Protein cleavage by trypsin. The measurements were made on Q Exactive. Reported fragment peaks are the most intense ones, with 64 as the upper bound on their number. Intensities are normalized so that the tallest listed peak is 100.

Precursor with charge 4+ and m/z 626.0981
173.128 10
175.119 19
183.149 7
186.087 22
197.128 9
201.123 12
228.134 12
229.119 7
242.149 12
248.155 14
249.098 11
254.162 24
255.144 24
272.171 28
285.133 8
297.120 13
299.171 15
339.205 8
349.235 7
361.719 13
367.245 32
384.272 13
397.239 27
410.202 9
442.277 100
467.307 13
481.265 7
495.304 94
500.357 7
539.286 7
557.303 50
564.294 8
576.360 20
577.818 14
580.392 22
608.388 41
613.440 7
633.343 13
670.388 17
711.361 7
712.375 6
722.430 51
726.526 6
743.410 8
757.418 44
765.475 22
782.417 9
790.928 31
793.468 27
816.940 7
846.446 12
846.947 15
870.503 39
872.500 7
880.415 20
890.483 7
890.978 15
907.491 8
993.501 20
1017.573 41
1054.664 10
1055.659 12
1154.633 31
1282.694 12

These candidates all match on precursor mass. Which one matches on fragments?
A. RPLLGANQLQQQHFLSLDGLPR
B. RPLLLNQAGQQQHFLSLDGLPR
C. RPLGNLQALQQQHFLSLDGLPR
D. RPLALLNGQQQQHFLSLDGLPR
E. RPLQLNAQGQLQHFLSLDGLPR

E, peptide RPLQLNAQGQLQHFLSLDGLPR. Totals of matched b and y ions: 19 for A, 15 for B, 15 for C, 15 for D and 22 for E.

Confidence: 0.99
Peak identities: 173.128 internal-LS-28 | 175.119 y_1 | 186.087 internal-NA | 201.123 internal-LS | 228.134 internal-LN | 229.119 internal-LD | 242.149 internal-LQ | 248.155 b_4^2 | 254.162 b_2 | 255.144 y_2-17 | 272.171 y_2 | 285.133 internal-HF | 299.171 internal-LNA | 339.205 internal-PLQ | 349.235 b_3-18 | 361.719 b_6^2 | 367.245 b_3 | 397.239 b_7^2 | 442.277 y_4 | 467.307 a_4 | 481.265 b_9-17^2 | 495.304 b_4 | 557.303 y_5 | 577.818 y_10^2 | 580.392 a_5 | 608.388 b_5 | 670.388 y_6 | 722.430 b_6 | 757.418 y_7 | 765.475 a_7 | 790.928 y_14^2 | 793.468 b_7 | 846.446 y_15-17^2 | 846.947 y_15-17^2 iso1 | 870.503 y_8 | 890.483 y_16^2 | 890.978 y_16^2 iso1 | 907.491 b_16-18^2 | 1017.573 y_9 | 1154.633 y_10 | 1282.694 y_11
Likely interfering peptide: VPAEQLILLVR/2 at m/z 625.90, with 197.128 b_2 | 500.357 y_4 | 613.440 y_5 | 726.526 y_6 | 1054.664 y_9